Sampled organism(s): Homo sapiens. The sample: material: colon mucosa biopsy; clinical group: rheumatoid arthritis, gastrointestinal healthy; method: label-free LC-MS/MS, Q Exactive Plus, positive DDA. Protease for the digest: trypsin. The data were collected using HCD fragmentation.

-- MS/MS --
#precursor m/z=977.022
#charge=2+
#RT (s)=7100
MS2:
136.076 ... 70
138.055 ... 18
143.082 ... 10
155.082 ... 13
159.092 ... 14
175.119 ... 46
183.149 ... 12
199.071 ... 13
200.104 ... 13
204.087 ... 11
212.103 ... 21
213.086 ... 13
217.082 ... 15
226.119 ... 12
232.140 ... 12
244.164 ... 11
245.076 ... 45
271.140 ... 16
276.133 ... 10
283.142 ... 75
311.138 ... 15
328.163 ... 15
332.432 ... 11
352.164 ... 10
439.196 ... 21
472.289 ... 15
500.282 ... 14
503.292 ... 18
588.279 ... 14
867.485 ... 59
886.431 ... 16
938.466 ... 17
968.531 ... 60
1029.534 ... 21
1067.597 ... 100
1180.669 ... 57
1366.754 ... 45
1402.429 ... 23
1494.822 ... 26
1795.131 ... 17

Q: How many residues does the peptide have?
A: Its length is 20 residues.

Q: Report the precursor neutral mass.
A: Evaluating 2 × (m/z − 1.00728) gives 1952.029 Da.

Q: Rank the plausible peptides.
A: AAQSTGAWIVTGGLHTGIGR (confidence 99%)

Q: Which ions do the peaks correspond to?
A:
y1: 175.119
y2: 232.140
y5: 503.292
y9: 867.485
y10: 968.531
y11: 1067.597
y12: 1180.669
y13: 1366.754
y15: 1494.822
b2: 143.082
b3: 271.140
b9: 886.431
int. AQ: 200.104
W immonium: 159.092